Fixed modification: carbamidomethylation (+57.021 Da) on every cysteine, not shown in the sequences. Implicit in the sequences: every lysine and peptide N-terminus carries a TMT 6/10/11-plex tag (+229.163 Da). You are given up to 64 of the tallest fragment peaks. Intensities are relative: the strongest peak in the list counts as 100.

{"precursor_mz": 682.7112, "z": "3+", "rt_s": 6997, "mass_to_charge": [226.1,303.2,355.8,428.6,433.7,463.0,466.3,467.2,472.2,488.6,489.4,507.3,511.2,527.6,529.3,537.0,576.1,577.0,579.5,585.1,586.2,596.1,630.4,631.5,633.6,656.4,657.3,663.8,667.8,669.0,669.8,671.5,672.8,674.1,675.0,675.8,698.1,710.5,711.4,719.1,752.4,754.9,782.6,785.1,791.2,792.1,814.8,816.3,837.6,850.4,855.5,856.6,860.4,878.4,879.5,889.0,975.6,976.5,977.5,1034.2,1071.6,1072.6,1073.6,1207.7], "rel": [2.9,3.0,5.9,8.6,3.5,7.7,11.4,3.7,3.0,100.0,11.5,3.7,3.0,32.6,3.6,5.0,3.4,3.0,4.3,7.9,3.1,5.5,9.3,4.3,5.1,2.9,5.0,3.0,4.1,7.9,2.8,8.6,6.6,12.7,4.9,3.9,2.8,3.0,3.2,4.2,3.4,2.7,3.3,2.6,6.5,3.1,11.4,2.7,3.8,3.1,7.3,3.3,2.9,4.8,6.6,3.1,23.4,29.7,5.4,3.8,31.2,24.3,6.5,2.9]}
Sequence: LVTSPQSEPPAPFPPPR (fairly confident, 90%)
Formula: C92[13C]4H149N22[15N]O26 | Calculated mass: 2045.1149 Da | Error: -1.5 ppm | Bond coverage: 6 of 16 | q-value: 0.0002 | Protein's organism: Homo sapiens | Measured neutral mass: 2045.112 Da | Residues whose order the peaks leave open: L1-T3, P5-Q6, S7-E8, P9-A11, P12-F13, P14-R17
Explained peaks: 428.6 = b6++, 466.3 = y4, 467.2 = y4 isotope, 488.6 = y9++, 527.6 = b8-H2O++, 630.4 = b4, 631.5 = b4 isotope, 669.0 = b11++, 710.5 = y6, 752.4 = y14++, 837.6 = b6-H2O, 855.5 = b6, 856.6 = b6 isotope, 975.6 = y9, 1071.6 = b8, 1072.6 = b8 isotope

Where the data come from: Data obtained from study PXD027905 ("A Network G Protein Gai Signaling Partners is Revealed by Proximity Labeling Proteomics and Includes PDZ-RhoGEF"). Species sampled: Homo sapiens. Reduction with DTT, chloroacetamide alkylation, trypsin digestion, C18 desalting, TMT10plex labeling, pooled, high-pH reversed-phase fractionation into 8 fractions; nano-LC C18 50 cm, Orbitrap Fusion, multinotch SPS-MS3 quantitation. The protease used was trypsin. Precursors were fragmented using CID; instrument: Orbitrap Fusion. The fragment scans are low resolution (about ±0.5 m/z).